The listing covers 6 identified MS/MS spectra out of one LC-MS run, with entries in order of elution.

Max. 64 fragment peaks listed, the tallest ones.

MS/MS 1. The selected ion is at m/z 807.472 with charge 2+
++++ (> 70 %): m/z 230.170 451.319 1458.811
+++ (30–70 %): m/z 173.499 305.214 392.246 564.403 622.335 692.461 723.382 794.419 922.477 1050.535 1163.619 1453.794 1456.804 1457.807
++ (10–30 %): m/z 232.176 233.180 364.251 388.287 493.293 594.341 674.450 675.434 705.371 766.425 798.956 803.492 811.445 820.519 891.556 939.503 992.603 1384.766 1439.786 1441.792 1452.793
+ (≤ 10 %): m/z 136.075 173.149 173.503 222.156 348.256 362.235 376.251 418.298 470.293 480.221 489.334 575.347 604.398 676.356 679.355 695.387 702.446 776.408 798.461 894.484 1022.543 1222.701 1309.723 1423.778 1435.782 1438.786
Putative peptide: [+304.2071]-STETAQQLK[+304.2071]
Confidence: 99%
Chemical formula: C57[13C]14H122N14[15N]4O23 | Monoisotopic mass: 1612.9281 Da | Matched intensity: 60% | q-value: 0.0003 | Residues whose order the peaks leave open: none
Peaks accounted for:
- whole tag, 305.214
- a1, 364.251
- b1, 392.246
- y1, 451.319
- b2, 493.293
- y2, 564.403
- a3, 594.341
- b3, 622.335
- y3-H2O, 674.450
- y3-NH3, 675.434
- y3, 692.461
- a4, 695.387
- b4-H2O, 705.371
- b4, 723.382
- a5, 766.425
- b5-H2O, 776.408
- b5, 794.419
- precursor-H2O 2+, 798.461
- precursor-NH3 2+, 798.956
- y4-NH3, 803.492
- y4, 820.519
- y5, 891.556
- a6, 894.484
- b6, 922.477
- y6, 992.603
- a7, 1022.543
- b7, 1050.535
- b8, 1163.619
- y8, 1222.701

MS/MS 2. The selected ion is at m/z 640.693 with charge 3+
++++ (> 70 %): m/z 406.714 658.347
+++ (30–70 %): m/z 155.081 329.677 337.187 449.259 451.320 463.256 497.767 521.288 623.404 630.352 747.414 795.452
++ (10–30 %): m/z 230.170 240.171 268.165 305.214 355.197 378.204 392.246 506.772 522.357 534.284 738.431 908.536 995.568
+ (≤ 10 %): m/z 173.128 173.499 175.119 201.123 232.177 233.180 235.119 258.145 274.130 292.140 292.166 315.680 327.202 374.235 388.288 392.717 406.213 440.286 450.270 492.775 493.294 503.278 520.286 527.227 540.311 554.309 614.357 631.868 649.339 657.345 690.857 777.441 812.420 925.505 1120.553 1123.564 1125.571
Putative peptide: [+304.2071]-SEHPGLSIGDTAK[+304.2071]
Confidence: 99%
Chemical formula: C71[13C]14H140N18[15N]4O27 | Monoisotopic mass: 1919.0609 Da | Matched intensity: 75% | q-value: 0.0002 | Residues whose order the peaks leave open: none
Peaks accounted for:
- int PG, 155.081
- int LS-CO, 173.128
- int LS, 201.123
- int HP, 235.119
- int GLS, 258.145
- int PGL, 268.165
- int HPG, 292.140
- whole tag, 305.214
- b3 2+, 329.677
- int PGLS, 355.197
- b4 2+, 378.204
- b1, 392.246
- b5 2+, 406.714
- y1, 451.320
- b6 2+, 463.256
- a2, 493.294
- b7-H2O 2+, 497.767
- b2-H2O, 503.278
- b7 2+, 506.772
- b2, 521.288
- y2, 522.357
- b8-H2O 2+, 554.309
- y3, 623.404
- a3, 630.352
- y10 2+, 631.868
- b10 2+, 649.339
- b3, 658.347
- b11-H2O 2+, 690.857
- y4, 738.431
- y5-H2O, 777.441
- y5, 795.452
- b5, 812.420
- y6, 908.536
- b6, 925.505
- y7, 995.568

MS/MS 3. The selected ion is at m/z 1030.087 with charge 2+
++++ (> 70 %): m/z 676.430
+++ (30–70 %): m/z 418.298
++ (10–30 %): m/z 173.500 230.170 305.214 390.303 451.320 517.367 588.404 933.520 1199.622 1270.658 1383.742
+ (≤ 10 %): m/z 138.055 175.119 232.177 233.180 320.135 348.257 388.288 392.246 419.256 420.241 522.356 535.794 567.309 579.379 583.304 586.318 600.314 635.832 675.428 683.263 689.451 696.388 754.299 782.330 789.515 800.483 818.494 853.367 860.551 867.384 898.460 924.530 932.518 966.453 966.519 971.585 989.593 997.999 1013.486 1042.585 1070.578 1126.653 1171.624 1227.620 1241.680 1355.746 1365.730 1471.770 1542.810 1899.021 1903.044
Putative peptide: [+304.2071]-IVATEDHEALPGAK[+304.2071]
Confidence: 99%
Chemical formula: C79[13C]14H153N19[15N]4O28 | Monoisotopic mass: 2058.1607 Da | Matched intensity: 73% | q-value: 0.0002 | Residues whose order the peaks leave open: none
Peaks accounted for:
- whole tag, 305.214
- a1, 390.303
- b1, 418.298
- y1, 451.320
- b2, 517.367
- y2, 522.356
- b7 2+, 535.794
- y3, 579.379
- b3, 588.404
- b8 2+, 600.314
- b9 2+, 635.832
- y4, 676.430
- b4, 689.451
- y5, 789.515
- b5-H2O, 800.483
- b5, 818.494
- y6, 860.551
- b6, 933.520
- y7-H2O, 971.585
- y7, 989.593
- a7, 1042.585
- b7, 1070.578
- y8, 1126.653
- a8, 1171.624
- b8, 1199.622
- y9, 1241.680
- b9, 1270.658
- a10, 1355.746
- b10-H2O, 1365.730
- b10, 1383.742
- y11, 1471.770
- y12, 1542.810

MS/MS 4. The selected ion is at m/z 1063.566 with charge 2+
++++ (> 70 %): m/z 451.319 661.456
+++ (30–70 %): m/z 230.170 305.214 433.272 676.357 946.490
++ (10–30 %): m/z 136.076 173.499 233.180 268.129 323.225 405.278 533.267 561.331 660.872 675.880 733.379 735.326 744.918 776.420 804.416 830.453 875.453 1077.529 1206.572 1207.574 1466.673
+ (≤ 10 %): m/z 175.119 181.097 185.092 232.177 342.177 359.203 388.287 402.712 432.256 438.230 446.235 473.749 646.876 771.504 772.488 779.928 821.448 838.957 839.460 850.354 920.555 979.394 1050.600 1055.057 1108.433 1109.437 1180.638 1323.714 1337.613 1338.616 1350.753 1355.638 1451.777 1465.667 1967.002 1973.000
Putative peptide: [+304.2071]-QQDGAAAMEMQPLK[+304.2071]
Confidence: 99%
Chemical formula: C78[13C]14H154N20[15N]4O28S2 | Monoisotopic mass: 2125.1157 Da | Matched intensity: 55% | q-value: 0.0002 | Residues whose order the peaks leave open: P12-L13
Peaks accounted for:
- whole tag, 305.214
- a1, 405.278
- b1, 433.272
- y1, 451.319
- b2, 561.331
- y3, 661.456
- b3, 676.357
- b4, 733.379
- y4-H2O, 771.504
- y4-NH3, 772.488
- a5, 776.420
- b5, 804.416
- b6, 875.453
- y5, 920.555
- b7, 946.490
- precursor-NH3 2+, 1055.057
- b8, 1077.529
- y7, 1180.638
- b9, 1206.572
- b10, 1337.613
- b10 13C, 1338.616
- b11, 1465.667
- b11 13C, 1466.673

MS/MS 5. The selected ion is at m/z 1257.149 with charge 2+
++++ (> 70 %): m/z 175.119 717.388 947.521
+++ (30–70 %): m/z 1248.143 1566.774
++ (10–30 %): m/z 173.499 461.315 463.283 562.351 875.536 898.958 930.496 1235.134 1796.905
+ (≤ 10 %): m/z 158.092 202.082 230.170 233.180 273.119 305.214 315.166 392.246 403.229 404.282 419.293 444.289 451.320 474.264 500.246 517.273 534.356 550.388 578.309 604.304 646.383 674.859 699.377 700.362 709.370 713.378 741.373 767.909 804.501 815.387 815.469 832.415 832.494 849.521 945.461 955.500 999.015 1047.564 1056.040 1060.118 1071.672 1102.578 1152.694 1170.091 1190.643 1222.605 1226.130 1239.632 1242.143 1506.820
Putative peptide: [+304.2071]-RGTGGVDTAATGSVFDISNLDR
Confidence: 99%
Chemical formula: C99[13C]7H174N30[15N]2O38 | Monoisotopic mass: 2512.2842 Da | Matched intensity: 73% | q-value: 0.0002 | Residues whose order the peaks leave open: G2-V6, T8-A10, S13-V14, L20-D21
Peaks accounted for:
- y1-NH3, 158.092
- y1, 175.119
- int SN, 202.082
- y2-NH3, 273.119
- whole tag, 305.214
- int ISN, 315.166
- y3, 403.229
- b1, 461.315
- y4-NH3, 500.246
- y4, 517.273
- y5, 604.304
- b12 2+, 674.859
- y6-H2O, 699.377
- y6-NH3, 700.362
- b13-H2O 2+, 709.370
- y6, 717.388
- b14 2+, 767.909
- a6, 804.501
- y7-NH3, 815.387
- b6-NH3, 815.469
- y7, 832.415
- b6, 832.494
- b16 2+, 898.958
- b7-NH3, 930.496
- b7, 947.521
- b17 2+, 955.500
- b18 2+, 999.015
- b19 2+, 1056.040
- b9-NH3, 1102.578
- b21 2+, 1170.091
- b10, 1190.643
- y11, 1222.605
- precursor-H2O 2+, 1248.143
- y15, 1566.774
- b16, 1796.905

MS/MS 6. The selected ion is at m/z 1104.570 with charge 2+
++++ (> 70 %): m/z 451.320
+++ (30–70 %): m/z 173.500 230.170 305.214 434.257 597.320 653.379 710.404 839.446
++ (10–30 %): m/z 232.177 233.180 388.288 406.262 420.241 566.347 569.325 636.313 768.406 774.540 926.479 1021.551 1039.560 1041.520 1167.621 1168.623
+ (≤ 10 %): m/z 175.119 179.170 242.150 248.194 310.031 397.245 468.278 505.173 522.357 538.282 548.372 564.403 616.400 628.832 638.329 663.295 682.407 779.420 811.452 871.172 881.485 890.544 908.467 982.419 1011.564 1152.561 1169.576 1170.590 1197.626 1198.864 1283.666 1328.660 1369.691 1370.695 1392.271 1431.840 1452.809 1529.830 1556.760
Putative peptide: [+304.2071]-EYLESLQC[+57.0215]LDSDK[+304.2071]
Confidence: 99%
Chemical formula: C83[13C]14H156N18[15N]4O33S | Monoisotopic mass: 2207.1277 Da | Matched intensity: 62% | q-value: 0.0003 | Residues whose order the peaks leave open: none
Peaks accounted for:
- int LQ, 242.150
- whole tag, 305.214
- a1, 406.262
- b1, 434.257
- y1, 451.320
- y2, 566.347
- a2, 569.325
- b2, 597.320
- y3, 653.379
- a3, 682.407
- b3, 710.404
- y4, 768.406
- a4, 811.452
- b4, 839.446
- y5, 881.485
- b5-H2O, 908.467
- b5, 926.479
- a6, 1011.564
- b6-H2O, 1021.551
- b6, 1039.560
- y6, 1041.520
- y7-NH3, 1152.561
- b7, 1167.621
- b7 13C, 1168.623
- y7, 1169.576
- y9, 1369.691

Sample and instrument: Derived from Rattus norvegicus. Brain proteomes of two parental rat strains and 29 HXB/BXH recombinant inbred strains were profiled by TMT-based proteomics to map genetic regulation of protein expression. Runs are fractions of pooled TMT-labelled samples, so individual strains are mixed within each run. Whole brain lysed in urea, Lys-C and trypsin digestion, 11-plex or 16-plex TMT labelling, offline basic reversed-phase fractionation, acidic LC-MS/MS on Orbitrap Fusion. Proteins were digested with trypsin. The mass spectrometer used was Orbitrap Fusion, with HCD as the fragmentation method.